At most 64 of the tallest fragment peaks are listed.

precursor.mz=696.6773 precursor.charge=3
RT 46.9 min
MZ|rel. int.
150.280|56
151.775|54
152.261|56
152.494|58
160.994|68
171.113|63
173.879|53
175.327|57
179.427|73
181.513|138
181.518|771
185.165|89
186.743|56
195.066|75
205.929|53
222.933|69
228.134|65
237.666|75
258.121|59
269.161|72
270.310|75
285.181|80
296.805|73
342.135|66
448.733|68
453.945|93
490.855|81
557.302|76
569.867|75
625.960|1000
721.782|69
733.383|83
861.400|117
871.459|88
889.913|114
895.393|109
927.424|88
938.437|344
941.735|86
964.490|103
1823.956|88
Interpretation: LVPGGGGAAEWESDMSQLRK
Posterior probability: 0.60
Competing matches: something else (confidence 0.40)
Measured neutral mass: 2087.010 Da
Peaks accounted for: 185.165 -> a2, 625.960 -> y18^3+, 861.400 -> y16^2+, 889.913 -> y17^2+, 938.437 -> y18^2+, 964.490 -> y8

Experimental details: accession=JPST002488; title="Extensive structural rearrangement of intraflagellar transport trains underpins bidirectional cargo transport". Species of origin: Chlamydomonas reinhardtii. The peptides come from proteins digested with trypsin. The instrument was Orbitrap Eclipse.